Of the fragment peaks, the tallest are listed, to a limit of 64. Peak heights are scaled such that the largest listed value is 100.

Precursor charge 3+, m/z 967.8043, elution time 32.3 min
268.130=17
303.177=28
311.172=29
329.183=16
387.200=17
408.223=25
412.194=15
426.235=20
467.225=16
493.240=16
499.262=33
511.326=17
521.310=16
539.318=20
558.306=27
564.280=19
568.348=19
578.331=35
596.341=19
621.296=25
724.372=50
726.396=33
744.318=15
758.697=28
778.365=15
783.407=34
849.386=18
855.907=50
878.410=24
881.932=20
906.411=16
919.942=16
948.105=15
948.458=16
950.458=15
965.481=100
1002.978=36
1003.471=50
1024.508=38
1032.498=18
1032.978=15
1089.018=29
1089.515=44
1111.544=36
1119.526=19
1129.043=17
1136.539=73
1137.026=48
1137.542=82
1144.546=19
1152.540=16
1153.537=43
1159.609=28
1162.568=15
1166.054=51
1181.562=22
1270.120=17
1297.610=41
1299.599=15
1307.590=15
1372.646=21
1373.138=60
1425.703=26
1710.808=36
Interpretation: GLTGPIGP[Oxidation]P[Oxidation]GP[Oxidation]AGAP[Oxidation]GDKGESGPSGPAGPTGAR (40%)
Explained peaks:
mz,ion
1003.471,y23-NH3^2
855.907,y19^2
1137.026,b26^2
1153.537,y26^2
1297.610,y15
1024.508,y12
1002.978,y23-H2O^2
1710.808,y19
1111.544,y13
578.331,b7-H2O
783.407,y9
726.396,y8
311.172,b4-H2O
303.177,y3
558.306,y6
1425.703,y16
408.223,b5-H2O
426.235,b5
539.318,b6
568.348,a7
596.341,b7
1144.546,y26-H2O^2
387.200,y4-NH3
511.326,a6
329.183,b4
919.942,y21^2
521.310,b6-H2O
467.225,internal-PSGPAG
950.458,y11-NH3

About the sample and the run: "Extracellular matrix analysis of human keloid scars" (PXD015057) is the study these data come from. The sample originates from Homo sapiens. The proteins were cleaved with trypsin. Instrument of acquisition: Q Exactive.